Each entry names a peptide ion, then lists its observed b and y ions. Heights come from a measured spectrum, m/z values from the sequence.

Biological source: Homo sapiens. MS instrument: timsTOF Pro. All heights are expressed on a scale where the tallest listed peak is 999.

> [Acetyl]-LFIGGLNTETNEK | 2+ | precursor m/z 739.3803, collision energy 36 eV
303.170 999 = b2+
390.198 239 = y3+
416.254 289 = b3+
473.276 175 = b4+
491.246 524 = y4+
530.297 175 = b5+
620.289 71 = y5+
643.381 89 = b6+
721.336 203 = y6+
757.424 82 = b7+
835.379 418 = y7+
948.463 100 = y8+
1005.485 503 = y9+
1062.506 660 = y10+
1175.590 293 = y11+
1322.659 39 = y12+

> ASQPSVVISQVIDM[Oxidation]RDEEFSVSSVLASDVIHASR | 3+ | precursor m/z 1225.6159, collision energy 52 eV
333.188 893 = y3+
384.188 333 = b4+
570.288 533 = b6+
583.331 293 = y5+
584.328 679 = y11++
782.441 759 = b8+
884.458 679 = y8+
955.496 599 = y9+
1068.580 999 = y10+
1304.134 133 = b24++
1339.658 639 = y24++
1447.203 146 = y26++
1553.280 599 = y28++

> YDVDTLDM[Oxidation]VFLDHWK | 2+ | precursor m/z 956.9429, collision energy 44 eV
279.098 392 = b2+
333.192 421 = y2+
378.166 442 = b3+
470.251 999 = y3+
493.193 221 = b4+
585.278 335 = y4+
594.241 171 = b5+
698.362 414 = y5+
707.325 371 = b6+
822.352 663 = b7+
845.430 385 = y6+
944.499 350 = y7+
969.387 435 = b8+
1068.455 464 = b9+
1091.534 507 = y8+
1206.561 78 = y9+
1420.693 271 = y11+

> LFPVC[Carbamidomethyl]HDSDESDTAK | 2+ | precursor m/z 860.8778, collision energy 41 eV
261.160 791 = b2+
319.198 843 = y3+
358.213 739 = b3+
457.281 635 = b4+
521.257 999 = y5+
617.312 624 = b5+
650.299 728 = y6+
754.370 354 = b6+
765.326 302 = y7+
852.358 250 = y8+
869.397 614 = b7+
967.385 364 = y9+
1104.444 656 = y10+
1200.499 635 = b10+
1264.475 146 = y11+
1363.543 260 = y12+
1460.596 219 = y13+

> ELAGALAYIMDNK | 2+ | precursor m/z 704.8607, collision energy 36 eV
243.134 318 = b2+
376.183 663 = y3+
442.230 327 = b5+
507.223 707 = y4+
555.314 637 = b6+
620.307 628 = y5+
626.351 389 = b7+
783.371 999 = y6+
854.408 416 = y7+
902.498 345 = b9+
967.492 424 = y8+
1033.539 345 = b10+
1038.529 221 = y9+
1095.550 495 = y10+
1166.587 318 = y11+

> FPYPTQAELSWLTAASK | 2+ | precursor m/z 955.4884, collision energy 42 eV
234.145 851 = y2+
245.128 509 = b2+
305.182 999 = y3+
376.219 426 = y4+
408.192 740 = b3+
477.267 305 = y5+
505.245 555 = b4+
590.351 407 = y6+
606.292 416 = b5+
776.430 351 = y7+
805.388 509 = b7+
863.462 204 = y8+
1105.589 231 = y10+
1176.626 92 = y11+
1304.684 509 = y12+
1502.785 435 = y14+

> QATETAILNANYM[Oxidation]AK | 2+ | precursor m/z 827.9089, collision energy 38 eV
218.150 999 = y2+
365.185 326 = y3+
430.193 137 = b4+
528.249 999 = y4+
531.241 494 = b5+
602.278 358 = b6+
642.292 725 = y5+
713.329 999 = y6+
715.362 452 = b7+
827.372 620 = y7+
828.446 431 = b8+
940.456 715 = y8+
942.489 105 = b9+
1013.526 347 = b10+
1053.540 389 = y9+
1124.577 368 = y10+
1225.625 673 = y11+
1354.667 589 = y12+

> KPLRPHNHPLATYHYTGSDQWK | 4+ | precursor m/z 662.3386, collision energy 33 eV
226.155 314 = b2+
333.192 462 = y2+
461.251 413 = y3+
490.780 512 = b8++
495.340 289 = b4+
539.307 429 = b9++
561.254 545 = y9++
576.278 314 = y4+
595.849 603 = b10++
631.367 512 = b11++
642.786 396 = y10++
663.310 999 = y5+
681.891 726 = b12++
720.331 719 = y6+
729.452 83 = b6+
763.423 751 = b13++
785.370 405 = y13++
821.379 462 = y7+
833.897 339 = y14++
843.495 223 = b7+
902.426 421 = y15++
980.554 347 = b8+
984.442 363 = y8+
1093.548 553 = b19++
1121.501 99 = y9+
1157.577 371 = b20++
1284.564 182 = y10+
1385.612 190 = y11+

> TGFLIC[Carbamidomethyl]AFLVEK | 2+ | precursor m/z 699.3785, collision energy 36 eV
276.155 562 = y2+
306.145 999 = b3+
375.224 353 = y3+
419.229 831 = b4+
488.308 571 = y4+
532.313 839 = b5+
635.376 537 = y5+
692.344 621 = b6+
706.413 462 = y6+
866.444 546 = y7+
910.449 344 = b8+
979.528 680 = y8+
1092.612 327 = y9+

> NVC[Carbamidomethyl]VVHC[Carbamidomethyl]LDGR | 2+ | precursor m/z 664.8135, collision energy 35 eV
347.167 999 = y3+
374.149 500 = b3+
572.286 479 = b5+
620.282 677 = y5+
709.345 156 = b6+
757.341 968 = y6+
856.409 759 = y7+
955.478 125 = y8+
1097.487 125 = b9+
1115.508 531 = y9+